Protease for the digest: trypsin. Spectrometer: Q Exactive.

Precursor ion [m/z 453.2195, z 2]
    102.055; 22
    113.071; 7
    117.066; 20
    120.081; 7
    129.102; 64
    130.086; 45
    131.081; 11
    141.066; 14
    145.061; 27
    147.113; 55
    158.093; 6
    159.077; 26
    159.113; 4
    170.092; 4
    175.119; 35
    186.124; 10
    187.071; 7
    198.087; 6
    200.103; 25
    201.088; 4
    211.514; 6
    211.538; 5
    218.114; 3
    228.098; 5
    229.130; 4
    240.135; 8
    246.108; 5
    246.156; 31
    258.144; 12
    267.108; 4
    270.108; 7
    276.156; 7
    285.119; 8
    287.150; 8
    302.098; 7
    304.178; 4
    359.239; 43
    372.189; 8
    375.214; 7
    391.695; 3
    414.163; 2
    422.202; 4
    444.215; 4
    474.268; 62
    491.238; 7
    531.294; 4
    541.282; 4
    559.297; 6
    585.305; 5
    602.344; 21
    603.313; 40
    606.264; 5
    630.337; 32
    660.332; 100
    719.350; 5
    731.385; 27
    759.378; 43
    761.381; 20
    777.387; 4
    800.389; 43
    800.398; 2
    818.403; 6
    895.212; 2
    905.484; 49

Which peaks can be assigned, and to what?
175.119 [y1+ +R] | 246.156 [y2+ +A] | 359.239 [y3+ +I] | 474.268 [y4+ +D] | 603.313 [y5+ +E] | 660.332 [y6+ +G] | 761.381 [y7+ +T] | 818.403 [y8+ +G] | 145.061 [b2+ +SG] | 246.108 [b3+ +T] | 158.093 [y1-NH3+] | 229.130 [y2-NH3+] | 585.305 [y5-H2O+] | 372.189 [y7-H2O++] | 800.389 [y8-H2O+] | 228.098 [b3-H2O+] | 285.119 [b4-H2O+] | 414.163 [b5-H2O+] | 117.066 [a2+] | 218.114 [a3+] | 444.215 [parent-H2O++] | 131.081 [GT-CO internal] | 141.066 [GT-H2O internal] | 159.077 [GT internal] | 187.071 [GE internal] | 302.098 [GED internal] | 102.055 [immonium E]

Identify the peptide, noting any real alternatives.
1. SGTGEDIAR: 99%

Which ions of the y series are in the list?
y1, y2, y3, y4, y5, y6, y7 and y8.